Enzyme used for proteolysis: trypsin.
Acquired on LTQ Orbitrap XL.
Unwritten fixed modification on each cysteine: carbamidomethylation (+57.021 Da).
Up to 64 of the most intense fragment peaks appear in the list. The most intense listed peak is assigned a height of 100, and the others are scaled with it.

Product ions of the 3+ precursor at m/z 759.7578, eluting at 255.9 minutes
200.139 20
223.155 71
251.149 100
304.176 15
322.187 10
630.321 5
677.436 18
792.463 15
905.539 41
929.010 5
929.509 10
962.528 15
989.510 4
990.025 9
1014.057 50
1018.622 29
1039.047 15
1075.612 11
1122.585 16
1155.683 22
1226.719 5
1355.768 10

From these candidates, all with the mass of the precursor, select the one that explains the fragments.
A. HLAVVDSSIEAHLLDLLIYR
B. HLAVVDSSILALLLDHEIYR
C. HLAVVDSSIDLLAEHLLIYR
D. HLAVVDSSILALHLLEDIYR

The answer is HLAVVDSSIEAHLLDLLIYR, option A. b and y ion matches: 13 for A, 5 for B, 6 for C and 5 for D.

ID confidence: very high
Labelled peaks: 223.155 is a2+, 251.149 is b2+, 304.176 is b3-H2O+, 322.187 is b3+, 630.321 is b12++, 677.436 is y5+, 792.463 is y6+, 905.539 is y7+, 929.010 is y16++, 929.509 is y16++ isotope, 1014.057 is y18++, 1018.622 is y8+, 1122.585 is b11+, 1155.683 is y9+, 1226.719 is y10+, 1355.768 is y11+